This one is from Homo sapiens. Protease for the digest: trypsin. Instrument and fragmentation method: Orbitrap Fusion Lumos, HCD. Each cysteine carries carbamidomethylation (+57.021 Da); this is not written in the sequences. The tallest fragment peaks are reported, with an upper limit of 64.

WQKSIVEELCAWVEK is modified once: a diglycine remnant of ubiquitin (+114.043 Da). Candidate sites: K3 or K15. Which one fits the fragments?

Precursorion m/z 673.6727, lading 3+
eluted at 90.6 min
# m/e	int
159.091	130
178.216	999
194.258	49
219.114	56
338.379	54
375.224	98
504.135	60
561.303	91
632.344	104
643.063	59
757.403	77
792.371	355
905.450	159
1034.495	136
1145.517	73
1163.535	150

The modification resides on K3; written in full, WQK[GG]SIVEELCAWVEK. The modification must be on K3, not on K15, to fit y6 at 792.371, y7 at 905.450 and y9 at 1163.535.

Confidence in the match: 0.99
Annotated peaks: {"y3": 375.22, "y4": 561.30, "y5": 632.34, "y6": 792.37, "y7": 905.45, "y8": 1034.50, "y9": 1163.54, "b5": 757.40, "y9-H2O": 1145.52, "immonium W": 159.09}